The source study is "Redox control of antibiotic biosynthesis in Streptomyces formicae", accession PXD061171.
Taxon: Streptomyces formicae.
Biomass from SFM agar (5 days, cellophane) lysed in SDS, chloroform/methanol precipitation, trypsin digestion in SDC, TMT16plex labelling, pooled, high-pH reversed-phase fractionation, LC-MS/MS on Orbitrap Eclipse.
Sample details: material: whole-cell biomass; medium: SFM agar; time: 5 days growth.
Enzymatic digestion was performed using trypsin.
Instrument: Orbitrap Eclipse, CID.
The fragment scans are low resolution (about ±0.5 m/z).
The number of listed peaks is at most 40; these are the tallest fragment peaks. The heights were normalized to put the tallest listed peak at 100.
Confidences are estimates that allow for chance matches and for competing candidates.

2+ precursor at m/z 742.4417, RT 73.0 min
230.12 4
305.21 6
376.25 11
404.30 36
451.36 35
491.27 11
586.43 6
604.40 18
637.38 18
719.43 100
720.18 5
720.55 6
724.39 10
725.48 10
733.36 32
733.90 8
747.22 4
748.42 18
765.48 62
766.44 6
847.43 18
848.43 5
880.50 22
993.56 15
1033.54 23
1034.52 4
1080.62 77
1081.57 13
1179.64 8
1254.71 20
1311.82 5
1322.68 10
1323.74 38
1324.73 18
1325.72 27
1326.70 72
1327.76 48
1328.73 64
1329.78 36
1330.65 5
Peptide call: (tmtpro)-VSIDQWK(tmtpro) (99%)
Chemical formula: C56[13C]14H112N12[15N]4O18
Monoisotopic mass: 1482.8692 Da
Mass error: -0.2 ppm
Bonds covered: 6 of 6
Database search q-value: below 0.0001
Measured neutral mass: 1482.869 Da
Matched peaks: 451.36 y1 | 637.38 y2 | 765.48 y3 | 880.50 y4 | 993.56 y5 | 1080.62 y6 | 404.30 b1 | 491.27 b2 | 604.40 b3 | 719.43 b4 | 847.43 b5 | 1033.54 b6 | 748.42 y3-NH3 | 586.43 b3-H2O | 376.25 a1 | 733.36 prec-H2O^2+ | 766.44 y3 isotope | 848.43 b5 isotope | 1034.52 b6 isotope | 1081.57 y6 isotope